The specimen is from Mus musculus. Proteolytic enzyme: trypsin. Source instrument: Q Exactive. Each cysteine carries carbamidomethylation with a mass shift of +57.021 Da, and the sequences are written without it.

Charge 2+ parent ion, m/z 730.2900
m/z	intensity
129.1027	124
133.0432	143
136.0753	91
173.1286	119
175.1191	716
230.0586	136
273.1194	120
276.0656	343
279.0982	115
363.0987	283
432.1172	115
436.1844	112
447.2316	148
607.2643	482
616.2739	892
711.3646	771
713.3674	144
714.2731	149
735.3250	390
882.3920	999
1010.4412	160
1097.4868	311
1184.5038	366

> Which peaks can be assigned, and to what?
882.3920 -> y7 | 175.1191 -> y1 | 607.2643 -> y5 | 735.3250 -> y6 | 1184.5038 -> y10 | 276.0656 -> b2 | 1097.4868 -> y9 | 363.0987 -> b3 | 1010.4412 -> y8 | 447.2316 -> y4 | 133.0432 -> a1 | 273.1194 -> int. TNG | 432.1172 -> b4-H2O

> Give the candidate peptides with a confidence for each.
CDSSQFQCTNGR [secure]

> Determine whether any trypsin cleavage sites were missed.
No missed cleavages.

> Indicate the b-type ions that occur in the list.
b2 and b3.

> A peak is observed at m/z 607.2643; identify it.
m/z 607.2643 is identified as y5, representing the last 5 residues (CTNGR), charge 1+.